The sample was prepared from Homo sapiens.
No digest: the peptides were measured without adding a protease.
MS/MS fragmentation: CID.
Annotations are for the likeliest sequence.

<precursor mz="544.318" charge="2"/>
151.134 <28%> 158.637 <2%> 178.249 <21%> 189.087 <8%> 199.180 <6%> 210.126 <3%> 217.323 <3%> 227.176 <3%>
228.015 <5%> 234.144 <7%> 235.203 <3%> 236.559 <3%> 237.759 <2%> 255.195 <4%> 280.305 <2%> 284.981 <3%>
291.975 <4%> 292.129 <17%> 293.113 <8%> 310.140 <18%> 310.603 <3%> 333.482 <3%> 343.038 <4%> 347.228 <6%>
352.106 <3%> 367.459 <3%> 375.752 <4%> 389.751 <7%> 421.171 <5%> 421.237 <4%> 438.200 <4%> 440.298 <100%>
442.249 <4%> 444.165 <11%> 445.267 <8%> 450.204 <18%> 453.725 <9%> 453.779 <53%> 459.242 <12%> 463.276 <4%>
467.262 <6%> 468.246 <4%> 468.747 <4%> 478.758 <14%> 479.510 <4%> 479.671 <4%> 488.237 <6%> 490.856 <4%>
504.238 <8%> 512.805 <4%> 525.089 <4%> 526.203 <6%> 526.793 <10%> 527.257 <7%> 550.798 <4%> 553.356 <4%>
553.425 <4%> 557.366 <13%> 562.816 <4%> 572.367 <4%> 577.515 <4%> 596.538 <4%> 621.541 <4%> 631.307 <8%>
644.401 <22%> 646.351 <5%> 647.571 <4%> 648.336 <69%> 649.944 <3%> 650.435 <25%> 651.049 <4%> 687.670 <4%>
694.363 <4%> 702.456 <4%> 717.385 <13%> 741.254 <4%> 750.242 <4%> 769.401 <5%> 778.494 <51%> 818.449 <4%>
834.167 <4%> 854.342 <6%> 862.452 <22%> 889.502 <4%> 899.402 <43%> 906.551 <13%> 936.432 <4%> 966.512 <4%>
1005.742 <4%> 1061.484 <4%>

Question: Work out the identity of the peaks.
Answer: y2 +QY 310.140, y3 +Q 438.200, y5 +PL 648.336, y7 +GL 818.449, b4 440.298, b6 +PL 650.435, b7 +Q 778.494, b7++ 389.751, b8 +Q 906.551, b8++ 453.779, y2-H2O 292.129, y2-NH3 293.113, y3-NH3 421.171, y5-NH3 631.307, b8-NH3++ 445.267, int(PLQQ) 467.262

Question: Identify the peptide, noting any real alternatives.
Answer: RLGLPLQQY, 0.98

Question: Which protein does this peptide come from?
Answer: Protein phosphatase Slingshot homolog 3 (SSH3, Q8TE77), residues 303 to 311.

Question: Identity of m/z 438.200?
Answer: m/z 438.200 is y3: the last 3 residues (QQY), charge 1+.

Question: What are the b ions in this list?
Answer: b4, b6, b7 and b8.

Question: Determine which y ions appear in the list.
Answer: y2, y3, y5 and y7.